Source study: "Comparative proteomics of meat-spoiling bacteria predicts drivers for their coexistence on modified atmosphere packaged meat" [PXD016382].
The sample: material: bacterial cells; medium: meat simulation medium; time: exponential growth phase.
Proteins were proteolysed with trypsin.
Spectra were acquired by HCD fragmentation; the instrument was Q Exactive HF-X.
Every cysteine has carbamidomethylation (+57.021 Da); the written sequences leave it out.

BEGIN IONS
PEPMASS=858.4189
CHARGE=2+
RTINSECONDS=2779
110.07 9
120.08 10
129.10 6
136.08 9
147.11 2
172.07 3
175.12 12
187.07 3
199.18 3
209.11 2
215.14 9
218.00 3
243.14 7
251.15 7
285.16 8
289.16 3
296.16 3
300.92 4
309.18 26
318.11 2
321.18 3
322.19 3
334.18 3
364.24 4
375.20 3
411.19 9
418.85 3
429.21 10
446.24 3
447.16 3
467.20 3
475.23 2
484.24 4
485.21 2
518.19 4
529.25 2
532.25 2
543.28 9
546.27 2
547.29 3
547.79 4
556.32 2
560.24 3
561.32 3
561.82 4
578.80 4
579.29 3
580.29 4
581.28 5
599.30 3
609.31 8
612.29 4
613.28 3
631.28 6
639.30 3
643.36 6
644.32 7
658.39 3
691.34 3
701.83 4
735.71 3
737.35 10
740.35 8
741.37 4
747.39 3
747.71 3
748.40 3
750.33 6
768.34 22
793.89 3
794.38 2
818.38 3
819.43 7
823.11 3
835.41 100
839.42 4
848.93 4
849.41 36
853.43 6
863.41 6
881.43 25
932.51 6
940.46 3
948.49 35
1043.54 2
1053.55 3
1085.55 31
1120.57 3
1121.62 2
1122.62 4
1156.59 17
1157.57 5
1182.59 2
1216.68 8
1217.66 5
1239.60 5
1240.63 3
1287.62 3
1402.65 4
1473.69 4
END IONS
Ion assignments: y1 +R 175.12 | y3 +AE 375.20 | y4 +A 446.24 | y5 +Y 609.31 | y7 +PE 835.41 | y8 +L 948.49 | y9 +H 1085.55 | y9^2+ 543.28 | y10 +A 1156.59 | y10^2+ 578.80 | y11 +M 1287.62 | y11^2+ 644.32 | y12 +D 1402.65 | y12^2+ 701.83 | y13 +A 1473.69 | y13^2+ 737.35 | y14^2+ +I 793.89 | b2 +EI 243.14 | b4 +AD 429.21 | b5 +M 560.24 | b6 +A 631.28 | b7 +H 768.34 | b8 +L 881.43 | y7-17 818.38 | b3-18 296.16 | b4-18 411.19 | b6-18 613.28 | b7-18 750.33 | b8-18 863.41 | a2 215.14 | a5 532.25 | a8 853.43 | prec-18^2+ 849.41 | internal AD 187.07 | internal AH 209.11 | internal HL 251.15 | internal ADM 318.11 | internal AHL 322.19 | imm. H 110.07 | imm. Y 136.08
Candidate sequences:
1. EIADMAHLPEYAAER 0.99
Modifications: none
Calculated monoisotopic mass: 1714.7985 Da
Intensity explained: 64%
Backbone bonds with an ion: 12 of 14
Organism: Carnobacterium maltaromaticum
Measured neutral mass: 1714.823 Da